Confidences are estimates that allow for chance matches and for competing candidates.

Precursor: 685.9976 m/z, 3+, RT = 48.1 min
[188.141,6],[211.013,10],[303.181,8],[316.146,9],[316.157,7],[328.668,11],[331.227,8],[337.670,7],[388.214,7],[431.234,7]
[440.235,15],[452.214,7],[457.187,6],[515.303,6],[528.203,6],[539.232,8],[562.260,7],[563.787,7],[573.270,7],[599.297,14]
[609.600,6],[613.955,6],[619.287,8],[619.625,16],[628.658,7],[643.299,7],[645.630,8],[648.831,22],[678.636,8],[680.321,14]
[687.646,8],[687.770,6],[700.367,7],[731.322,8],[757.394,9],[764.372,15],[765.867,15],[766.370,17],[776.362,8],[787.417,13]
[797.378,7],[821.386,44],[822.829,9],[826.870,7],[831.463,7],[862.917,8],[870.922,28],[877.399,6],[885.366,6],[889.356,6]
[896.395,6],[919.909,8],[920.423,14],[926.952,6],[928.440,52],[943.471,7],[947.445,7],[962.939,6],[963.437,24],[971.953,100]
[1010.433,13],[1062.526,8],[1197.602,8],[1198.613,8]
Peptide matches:
- ISDVNC(+57.02)AVHLC(+57.02)SLFHQR - 99%
Chemical formula: C87H138N28O26S2
Matched intensity: 52%
From protein: Regulator of nonsense transcripts 2 (UPF2, Q9HAU5)
Protein positions: 216-232
Precursor neutral mass: 2054.971 Da
Order not shown by the fragments: C6-A7, H9-L10, S12-F14, Q16-R17
Fragment annotation:
y2	303.18
y3	440.24
y6	787.42
y7	947.45
y9	1197.60
y9^2+	599.30
y10^2+	648.83
y12^2+	764.37
y13^2+	821.39
y14^2+	870.92
y15^2+	928.44
y16^2+	971.95
b3	316.15
b15^2+	877.40
y15-17^2+	919.91
y16-18^2+	962.94
y16-17^2+	963.44
prec-17^3+	680.32
y9 isotope	1198.61

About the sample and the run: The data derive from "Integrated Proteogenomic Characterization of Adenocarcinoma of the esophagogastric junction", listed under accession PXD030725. Organism of origin: Homo sapiens. Experimental condition: material: esophagogastric junction tissue. Protease for the digest: trypsin. Data acquired on autoflex.